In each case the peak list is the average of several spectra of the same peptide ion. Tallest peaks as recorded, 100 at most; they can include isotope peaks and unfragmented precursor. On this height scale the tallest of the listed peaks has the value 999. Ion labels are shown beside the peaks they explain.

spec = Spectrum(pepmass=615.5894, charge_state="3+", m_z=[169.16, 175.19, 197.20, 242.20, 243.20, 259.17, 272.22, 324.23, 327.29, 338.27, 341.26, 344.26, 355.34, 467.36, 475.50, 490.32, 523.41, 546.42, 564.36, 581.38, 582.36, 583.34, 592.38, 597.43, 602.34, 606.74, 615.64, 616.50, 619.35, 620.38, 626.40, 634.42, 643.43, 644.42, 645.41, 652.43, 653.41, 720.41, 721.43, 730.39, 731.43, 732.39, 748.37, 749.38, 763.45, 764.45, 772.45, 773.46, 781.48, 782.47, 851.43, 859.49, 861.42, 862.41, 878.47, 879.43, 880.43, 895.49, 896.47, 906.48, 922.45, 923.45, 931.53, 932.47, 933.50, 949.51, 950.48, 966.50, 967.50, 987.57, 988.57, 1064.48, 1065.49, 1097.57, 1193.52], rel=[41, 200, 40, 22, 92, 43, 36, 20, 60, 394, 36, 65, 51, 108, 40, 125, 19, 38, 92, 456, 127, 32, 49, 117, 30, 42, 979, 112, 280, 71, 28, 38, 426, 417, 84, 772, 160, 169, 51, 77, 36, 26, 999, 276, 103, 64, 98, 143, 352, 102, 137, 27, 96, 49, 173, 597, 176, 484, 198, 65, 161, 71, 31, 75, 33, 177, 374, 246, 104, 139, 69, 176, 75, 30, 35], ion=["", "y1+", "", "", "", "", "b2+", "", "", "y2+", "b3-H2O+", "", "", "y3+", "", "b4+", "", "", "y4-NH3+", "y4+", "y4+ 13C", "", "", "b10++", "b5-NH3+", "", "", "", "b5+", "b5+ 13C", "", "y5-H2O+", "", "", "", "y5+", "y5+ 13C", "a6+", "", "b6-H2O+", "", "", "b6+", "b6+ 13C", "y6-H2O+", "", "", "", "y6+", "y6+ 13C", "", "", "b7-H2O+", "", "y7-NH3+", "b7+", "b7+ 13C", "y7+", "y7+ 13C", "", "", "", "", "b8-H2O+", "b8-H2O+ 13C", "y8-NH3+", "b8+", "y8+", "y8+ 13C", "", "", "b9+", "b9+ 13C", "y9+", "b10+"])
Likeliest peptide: DRSMEEMANEANEYR [firm]
Modified residues: none
Elemental formula: C72H113N23O30S2
Explained intensity: 68%

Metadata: The biological material was derived from Zea mays. Fragmentation mode: HCD. Fragment masses are of low resolution, good to about 0.5 m/z.